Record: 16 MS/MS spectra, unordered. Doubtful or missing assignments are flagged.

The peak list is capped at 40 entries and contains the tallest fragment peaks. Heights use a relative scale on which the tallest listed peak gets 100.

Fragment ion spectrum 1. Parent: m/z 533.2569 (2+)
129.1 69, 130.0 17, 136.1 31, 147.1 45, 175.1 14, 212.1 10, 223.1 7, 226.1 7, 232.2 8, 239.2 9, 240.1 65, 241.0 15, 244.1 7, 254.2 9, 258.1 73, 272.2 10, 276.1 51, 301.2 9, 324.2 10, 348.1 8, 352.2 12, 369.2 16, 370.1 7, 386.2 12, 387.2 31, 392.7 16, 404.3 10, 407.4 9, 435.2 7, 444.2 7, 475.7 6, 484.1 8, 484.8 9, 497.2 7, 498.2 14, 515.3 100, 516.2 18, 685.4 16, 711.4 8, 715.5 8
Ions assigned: none
Candidates, best first: no peptide assigned

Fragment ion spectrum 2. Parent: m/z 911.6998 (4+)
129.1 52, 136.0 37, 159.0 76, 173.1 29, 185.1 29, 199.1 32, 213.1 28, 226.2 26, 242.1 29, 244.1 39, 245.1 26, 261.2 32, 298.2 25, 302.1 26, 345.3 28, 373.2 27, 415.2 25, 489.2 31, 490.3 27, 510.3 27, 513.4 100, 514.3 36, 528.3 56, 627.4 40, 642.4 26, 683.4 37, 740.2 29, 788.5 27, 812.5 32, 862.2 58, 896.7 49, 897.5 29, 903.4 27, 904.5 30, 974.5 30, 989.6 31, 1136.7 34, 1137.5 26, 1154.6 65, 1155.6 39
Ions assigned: none
Candidates, best first: unassigned

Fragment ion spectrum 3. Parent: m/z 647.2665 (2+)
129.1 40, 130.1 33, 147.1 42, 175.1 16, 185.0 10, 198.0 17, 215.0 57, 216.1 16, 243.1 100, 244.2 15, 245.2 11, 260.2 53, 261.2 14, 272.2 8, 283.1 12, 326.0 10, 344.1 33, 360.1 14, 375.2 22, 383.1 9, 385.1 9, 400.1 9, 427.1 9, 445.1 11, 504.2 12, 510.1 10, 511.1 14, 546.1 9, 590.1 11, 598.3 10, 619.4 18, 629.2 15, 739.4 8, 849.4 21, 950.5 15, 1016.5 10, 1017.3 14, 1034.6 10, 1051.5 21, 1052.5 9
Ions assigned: 147.1 = y1 | 950.5 = y7 | 1051.5 = y8 | 243.1 = b2 | 344.1 = b3 | 129.1 = y1-H2O | 326.0 = b3-H2O | 383.1 = b4-H2O | 849.4 = b7-NH3 | 1016.5 = b8-NH3 | 215.0 = a2 | 598.3 = y4 or b6-H3PO4 | 1052.5 = y8 iso1
Candidates, best first:
1) QNTGS[Phospho]KK[Acetyl]S[Phospho]NK - fairly high, 95%
Backbone bonds with an ion: 3 of 9

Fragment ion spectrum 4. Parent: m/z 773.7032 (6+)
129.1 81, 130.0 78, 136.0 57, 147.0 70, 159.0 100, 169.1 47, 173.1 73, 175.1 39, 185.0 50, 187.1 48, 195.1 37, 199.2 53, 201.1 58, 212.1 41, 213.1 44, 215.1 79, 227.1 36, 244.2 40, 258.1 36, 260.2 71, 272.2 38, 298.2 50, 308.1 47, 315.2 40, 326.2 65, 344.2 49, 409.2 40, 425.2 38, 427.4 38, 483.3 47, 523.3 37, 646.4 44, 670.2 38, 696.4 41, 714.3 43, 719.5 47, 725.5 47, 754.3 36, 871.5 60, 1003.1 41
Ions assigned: none
Candidates, best first: none found

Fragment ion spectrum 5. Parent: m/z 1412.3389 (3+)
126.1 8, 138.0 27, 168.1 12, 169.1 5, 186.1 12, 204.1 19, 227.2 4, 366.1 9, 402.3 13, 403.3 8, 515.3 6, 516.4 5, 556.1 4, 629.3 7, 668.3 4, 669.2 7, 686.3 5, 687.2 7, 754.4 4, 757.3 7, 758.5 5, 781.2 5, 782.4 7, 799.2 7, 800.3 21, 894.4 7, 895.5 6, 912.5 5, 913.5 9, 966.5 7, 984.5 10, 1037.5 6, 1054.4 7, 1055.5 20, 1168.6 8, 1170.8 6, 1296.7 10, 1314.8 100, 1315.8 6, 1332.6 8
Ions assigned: none
Candidates, best first: no reliable match

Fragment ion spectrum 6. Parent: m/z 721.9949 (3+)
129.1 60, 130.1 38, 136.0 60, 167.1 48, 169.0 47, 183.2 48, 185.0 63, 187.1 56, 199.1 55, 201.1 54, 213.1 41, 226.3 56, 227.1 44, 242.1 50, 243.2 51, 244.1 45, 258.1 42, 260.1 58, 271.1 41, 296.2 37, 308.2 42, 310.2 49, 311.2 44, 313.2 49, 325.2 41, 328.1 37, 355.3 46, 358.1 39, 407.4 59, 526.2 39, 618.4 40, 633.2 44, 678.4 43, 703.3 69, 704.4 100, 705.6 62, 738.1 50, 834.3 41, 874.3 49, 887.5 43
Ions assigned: none
Candidates, best first: no reliable match

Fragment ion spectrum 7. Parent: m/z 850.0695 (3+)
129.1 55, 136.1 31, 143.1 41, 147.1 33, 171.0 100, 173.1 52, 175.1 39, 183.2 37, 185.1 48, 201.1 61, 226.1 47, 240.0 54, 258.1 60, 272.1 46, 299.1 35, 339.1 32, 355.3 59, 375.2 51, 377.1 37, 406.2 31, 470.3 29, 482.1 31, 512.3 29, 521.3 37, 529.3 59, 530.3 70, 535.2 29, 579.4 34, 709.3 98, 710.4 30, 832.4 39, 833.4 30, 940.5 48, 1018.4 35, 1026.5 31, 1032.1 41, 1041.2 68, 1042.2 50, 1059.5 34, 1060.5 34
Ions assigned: none
Candidates, best first: unknown

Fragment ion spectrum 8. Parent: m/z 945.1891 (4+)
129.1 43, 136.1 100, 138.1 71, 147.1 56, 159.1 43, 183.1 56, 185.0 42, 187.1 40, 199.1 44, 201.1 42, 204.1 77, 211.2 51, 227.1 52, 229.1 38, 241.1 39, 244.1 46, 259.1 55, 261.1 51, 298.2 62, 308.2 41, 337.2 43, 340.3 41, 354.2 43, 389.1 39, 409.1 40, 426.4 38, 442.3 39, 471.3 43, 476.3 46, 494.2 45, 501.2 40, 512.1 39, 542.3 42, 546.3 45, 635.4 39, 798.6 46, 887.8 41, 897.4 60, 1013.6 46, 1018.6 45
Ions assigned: none
Candidates, best first: not identified

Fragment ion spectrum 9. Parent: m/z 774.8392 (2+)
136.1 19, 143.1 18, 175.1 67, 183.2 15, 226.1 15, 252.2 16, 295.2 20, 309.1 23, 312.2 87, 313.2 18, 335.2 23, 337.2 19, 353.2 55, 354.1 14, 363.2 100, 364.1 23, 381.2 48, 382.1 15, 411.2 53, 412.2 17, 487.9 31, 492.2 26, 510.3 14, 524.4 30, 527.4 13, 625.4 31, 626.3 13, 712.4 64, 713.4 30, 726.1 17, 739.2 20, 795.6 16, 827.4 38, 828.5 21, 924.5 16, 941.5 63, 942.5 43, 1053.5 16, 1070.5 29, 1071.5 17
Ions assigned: 175.1 = y1 | 312.2 = y2 | 411.2 = y3 | 524.4 = y4 | 625.4 = y5 | 712.4 = y6 | 827.4 = y7 | 941.5 = y8 | 1070.5 = y9 | 295.2 = y2-NH3 | 924.5 = y8-NH3 | 1053.5 = y9-NH3 | 381.2 = b4-H3PO4 | 510.3 = b5-H3PO4 | 739.2 = b7-H3PO4 | 183.2 = a2 | 726.1 = precursor-H3PO4++ | 382.1 = b4-H3PO4 iso1 | 412.2 = y3 iso1 | 626.3 = y5 iso1 | 713.4 = y6 iso1 | 828.5 = y7 iso1 | 942.5 = y8 iso1 | 1071.5 = y9 iso1
Candidates, best first:
1) [Ammonia-loss]-QVST[Phospho]ENDSTLVHR - medium, 80%
2) [Ammonia-loss]-QVS[Phospho]TENDSTLVHR - very low, 20%
Same sequence; the site is what is uncertain.

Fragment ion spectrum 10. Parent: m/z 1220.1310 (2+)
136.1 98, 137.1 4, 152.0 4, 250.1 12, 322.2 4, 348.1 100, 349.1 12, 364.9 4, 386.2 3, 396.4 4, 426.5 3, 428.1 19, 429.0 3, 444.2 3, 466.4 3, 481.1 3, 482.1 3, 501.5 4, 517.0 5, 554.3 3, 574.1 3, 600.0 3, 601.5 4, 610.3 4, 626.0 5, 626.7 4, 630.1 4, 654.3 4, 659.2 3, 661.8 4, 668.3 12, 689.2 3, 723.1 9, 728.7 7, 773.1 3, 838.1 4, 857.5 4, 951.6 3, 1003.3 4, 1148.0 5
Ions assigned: none
Candidates, best first: none found

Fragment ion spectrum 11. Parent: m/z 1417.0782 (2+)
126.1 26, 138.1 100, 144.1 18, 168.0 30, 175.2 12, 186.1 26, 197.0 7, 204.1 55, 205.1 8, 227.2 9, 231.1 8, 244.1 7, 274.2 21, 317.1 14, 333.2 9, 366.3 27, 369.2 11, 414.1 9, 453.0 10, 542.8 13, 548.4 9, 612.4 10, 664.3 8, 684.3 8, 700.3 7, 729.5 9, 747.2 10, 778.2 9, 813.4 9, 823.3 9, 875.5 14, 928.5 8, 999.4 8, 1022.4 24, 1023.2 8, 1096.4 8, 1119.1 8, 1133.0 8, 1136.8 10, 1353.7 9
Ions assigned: none
Candidates, best first: not identified

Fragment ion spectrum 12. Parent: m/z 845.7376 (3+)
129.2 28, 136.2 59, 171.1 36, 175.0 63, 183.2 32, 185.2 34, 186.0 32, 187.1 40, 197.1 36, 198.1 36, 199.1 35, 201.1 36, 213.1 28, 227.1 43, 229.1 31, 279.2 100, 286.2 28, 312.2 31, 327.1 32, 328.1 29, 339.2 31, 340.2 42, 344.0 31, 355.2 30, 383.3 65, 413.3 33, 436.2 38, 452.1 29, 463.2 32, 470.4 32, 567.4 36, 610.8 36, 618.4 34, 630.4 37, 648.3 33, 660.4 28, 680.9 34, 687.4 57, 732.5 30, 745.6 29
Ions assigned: none
Candidates, best first: not identified

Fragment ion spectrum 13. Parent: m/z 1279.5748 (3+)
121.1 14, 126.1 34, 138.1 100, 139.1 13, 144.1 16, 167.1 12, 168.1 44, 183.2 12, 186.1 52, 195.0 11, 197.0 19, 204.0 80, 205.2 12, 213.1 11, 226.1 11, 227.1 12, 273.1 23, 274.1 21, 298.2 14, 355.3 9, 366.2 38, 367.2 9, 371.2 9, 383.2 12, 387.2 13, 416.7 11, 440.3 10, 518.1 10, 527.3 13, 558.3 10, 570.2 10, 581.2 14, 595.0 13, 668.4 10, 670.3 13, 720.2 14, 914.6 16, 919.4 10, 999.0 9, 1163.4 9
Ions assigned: none
Candidates, best first: no reliable match

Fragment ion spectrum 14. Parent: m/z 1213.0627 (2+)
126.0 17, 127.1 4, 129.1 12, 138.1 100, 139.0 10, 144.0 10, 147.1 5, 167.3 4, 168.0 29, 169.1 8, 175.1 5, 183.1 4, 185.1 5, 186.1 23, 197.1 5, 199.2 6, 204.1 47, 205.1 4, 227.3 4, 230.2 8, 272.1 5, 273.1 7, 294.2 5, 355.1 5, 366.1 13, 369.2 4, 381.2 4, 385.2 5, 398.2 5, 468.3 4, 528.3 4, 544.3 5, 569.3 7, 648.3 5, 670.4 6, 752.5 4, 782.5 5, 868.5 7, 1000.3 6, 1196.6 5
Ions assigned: none
Candidates, best first: no reliable match

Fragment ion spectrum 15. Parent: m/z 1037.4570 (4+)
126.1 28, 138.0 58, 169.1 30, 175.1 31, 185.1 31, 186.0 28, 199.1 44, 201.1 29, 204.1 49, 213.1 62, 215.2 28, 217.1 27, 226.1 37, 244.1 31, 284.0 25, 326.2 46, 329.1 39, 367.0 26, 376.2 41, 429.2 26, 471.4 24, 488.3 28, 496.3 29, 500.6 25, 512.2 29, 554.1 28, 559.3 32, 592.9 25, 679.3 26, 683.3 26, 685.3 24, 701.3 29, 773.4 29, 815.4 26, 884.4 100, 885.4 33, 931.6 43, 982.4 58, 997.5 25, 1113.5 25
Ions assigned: none
Candidates, best first: unassigned

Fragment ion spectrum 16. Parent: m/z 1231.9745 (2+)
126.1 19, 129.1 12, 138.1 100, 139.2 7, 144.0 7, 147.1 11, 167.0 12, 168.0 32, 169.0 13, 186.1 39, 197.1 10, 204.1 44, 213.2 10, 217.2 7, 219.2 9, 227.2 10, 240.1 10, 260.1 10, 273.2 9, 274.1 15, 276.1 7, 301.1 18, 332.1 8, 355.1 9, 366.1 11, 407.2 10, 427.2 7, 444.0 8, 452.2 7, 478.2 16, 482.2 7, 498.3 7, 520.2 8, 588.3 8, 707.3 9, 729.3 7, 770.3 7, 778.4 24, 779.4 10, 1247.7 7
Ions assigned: none
Candidates, best first: none found

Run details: Species sampled: Mus musculus. Source instrument: Orbitrap Fusion Lumos. Low-resolution MS/MS; allow 0.5 m/z on fragment masses.